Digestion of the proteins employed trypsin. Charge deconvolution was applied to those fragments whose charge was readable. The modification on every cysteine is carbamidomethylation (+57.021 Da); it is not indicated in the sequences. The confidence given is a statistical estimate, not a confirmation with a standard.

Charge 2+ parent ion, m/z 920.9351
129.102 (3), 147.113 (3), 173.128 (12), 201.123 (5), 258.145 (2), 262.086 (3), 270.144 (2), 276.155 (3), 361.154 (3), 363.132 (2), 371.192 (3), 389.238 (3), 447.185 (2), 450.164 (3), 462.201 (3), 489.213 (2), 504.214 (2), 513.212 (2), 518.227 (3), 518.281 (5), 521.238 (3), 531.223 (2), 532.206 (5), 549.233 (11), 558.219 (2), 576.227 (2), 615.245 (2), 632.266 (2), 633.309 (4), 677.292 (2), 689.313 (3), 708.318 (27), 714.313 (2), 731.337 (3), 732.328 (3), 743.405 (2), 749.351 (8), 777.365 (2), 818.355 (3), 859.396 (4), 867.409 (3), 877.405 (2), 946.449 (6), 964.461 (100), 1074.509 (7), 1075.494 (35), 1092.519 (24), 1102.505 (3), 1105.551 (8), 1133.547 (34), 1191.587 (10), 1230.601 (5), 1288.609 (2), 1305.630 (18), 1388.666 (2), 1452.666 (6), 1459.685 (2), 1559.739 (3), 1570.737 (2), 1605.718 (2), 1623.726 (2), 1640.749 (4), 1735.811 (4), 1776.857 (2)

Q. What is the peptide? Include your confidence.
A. SISTM(+15.99)NVQPSFDELEK
Match probability: 0.99

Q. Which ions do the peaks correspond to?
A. 129.102 y1-18; 147.113 y1; 173.128 a2; 201.123 b2; 258.145 y2-18; 262.086 int M(+15.99)N; 270.144 b3-18; 276.155 y2; 361.154 int M(+15.99)NV; 363.132 int TM(+15.99)N; 371.192 b4-18; 389.238 y3; 447.185 int PSFD; 450.164 int STM(+15.99)N; 462.201 int TM(+15.99)NV; 489.213 int M(+15.99)NVQ; 518.227 b5-18; 518.281 y4; 576.227 int PSFDE; 632.266 b6-18; 633.309 y5; 689.313 int PSFDEL; 731.337 b7-18; 732.328 b7-17; 749.351 b7; 777.365 y13^2; 859.396 b8-18; 867.409 y7; 877.405 b8; 946.449 y8-18; 964.461 y8; 1074.509 y9-18; 1075.494 y9-17; 1092.519 y9; 1191.587 y10; 1288.609 y11-17; 1305.630 y11; 1388.666 y12-64; 1452.666 y12; 1623.726 y14-17; 1640.749 y14; 1735.811 y15-18

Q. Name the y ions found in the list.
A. y1, y2, y3, y4, y5, y7, y8, y9, y10, y11, y12, y13 and y14.

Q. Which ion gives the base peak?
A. The ion observed at m/z 964.461 is y8. It represents the last 8 residues (PSFDELEK), charge 1+.

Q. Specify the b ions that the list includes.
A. b2, b7 and b8.